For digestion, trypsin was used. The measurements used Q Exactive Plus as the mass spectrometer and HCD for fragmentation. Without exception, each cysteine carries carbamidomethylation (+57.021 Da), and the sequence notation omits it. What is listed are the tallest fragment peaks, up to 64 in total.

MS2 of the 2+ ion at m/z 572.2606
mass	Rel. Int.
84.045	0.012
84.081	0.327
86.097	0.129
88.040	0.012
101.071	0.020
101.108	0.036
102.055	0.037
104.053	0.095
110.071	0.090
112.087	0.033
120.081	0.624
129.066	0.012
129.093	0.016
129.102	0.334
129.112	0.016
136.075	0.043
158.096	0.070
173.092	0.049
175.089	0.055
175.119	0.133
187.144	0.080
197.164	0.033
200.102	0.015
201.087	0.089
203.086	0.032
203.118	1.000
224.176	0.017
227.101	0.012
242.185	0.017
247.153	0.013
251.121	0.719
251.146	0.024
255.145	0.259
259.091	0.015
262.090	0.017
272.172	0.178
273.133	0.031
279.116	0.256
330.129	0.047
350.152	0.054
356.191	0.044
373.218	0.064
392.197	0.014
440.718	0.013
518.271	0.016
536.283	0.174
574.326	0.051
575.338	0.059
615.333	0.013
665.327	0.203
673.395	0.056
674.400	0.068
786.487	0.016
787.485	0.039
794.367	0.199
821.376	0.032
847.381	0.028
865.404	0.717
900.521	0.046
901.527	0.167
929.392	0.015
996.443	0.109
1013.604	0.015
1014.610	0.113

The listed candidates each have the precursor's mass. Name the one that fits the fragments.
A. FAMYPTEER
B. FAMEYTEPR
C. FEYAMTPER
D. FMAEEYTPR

FMAEEYTPR, listed as D. Matched b and y fragment ions: 4 for A, 6 for B, 2 for C and 10 for D.

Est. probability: 99%
Annotated peaks:
* 251.121 = a2
* 865.404 = y7
* 120.081 = imm. F
* 255.145 = y2-NH3
* 279.116 = b2
* 665.327 = y5
* 794.367 = y6
* 272.172 = y2
* 536.283 = y4
* 175.119 = y1
* 996.443 = y8
* 104.053 = imm. M
* 201.087 = internal AE
* 373.218 = y3
* 175.089 = internal MA-CO
* 350.152 = b3
* 173.092 = internal AE-CO
* 330.129 = internal AEE
* 356.191 = y3-NH3
* 136.075 = imm. Y
* 102.055 = imm. E
* 112.087 = imm. R-NH3
* 203.086 = internal MA
* 518.271 = y4-H2O
* 129.112 = imm. R
* 259.091 = internal EE
* 84.045 = imm. E-H2O
Likely interfering peptide: KLNLVAQSIR, charge 2, m/z 571.36; its peaks: b2 242.185, y5 574.326, y6 673.395, y7 786.487, y8 900.521, y9 1013.604